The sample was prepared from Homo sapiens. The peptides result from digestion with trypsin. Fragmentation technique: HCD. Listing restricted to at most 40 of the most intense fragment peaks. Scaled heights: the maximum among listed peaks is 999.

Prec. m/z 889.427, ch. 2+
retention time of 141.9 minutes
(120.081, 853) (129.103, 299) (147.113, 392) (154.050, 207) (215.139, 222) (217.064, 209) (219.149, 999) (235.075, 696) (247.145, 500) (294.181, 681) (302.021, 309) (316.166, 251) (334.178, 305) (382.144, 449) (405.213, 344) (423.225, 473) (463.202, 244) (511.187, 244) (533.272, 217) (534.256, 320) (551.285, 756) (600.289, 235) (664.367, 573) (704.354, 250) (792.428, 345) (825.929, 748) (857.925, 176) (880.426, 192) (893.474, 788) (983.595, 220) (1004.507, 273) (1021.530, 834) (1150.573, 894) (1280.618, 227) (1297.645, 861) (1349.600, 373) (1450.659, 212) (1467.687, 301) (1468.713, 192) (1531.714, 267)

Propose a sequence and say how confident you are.
VFSM(+15.99)FEQTQIQEFK
Confidence in the match: 99%
Alternatives: -

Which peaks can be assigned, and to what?
120.081 immonium F; 129.103 y1-H2O; 147.113 y1; 217.064 internal SM(+15.99)-H2O; 219.149 a2; 235.075 internal SM(+15.99); 247.145 b2; 294.181 y2; 316.166 b3-H2O; 334.178 b3; 382.144 internal FSM(+15.99); 405.213 y3-H2O; 423.225 y3; 463.202 b4-H2O; 511.187 internal SM(+15.99)FE; 533.272 y4-H2O; 534.256 y4-NH3; 551.285 y4; 664.367 y5; 792.428 y6; 880.426 precursor-H2O^2; 893.474 y7; 1004.507 y8-NH3; 1021.530 y8; 1150.573 y9; 1280.618 y10-NH3; 1297.645 y10; 1531.714 y12

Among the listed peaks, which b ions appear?
b2 and b3.

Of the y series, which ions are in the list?
y1, y2, y3, y4, y5, y6, y7, y8, y9, y10 and y12.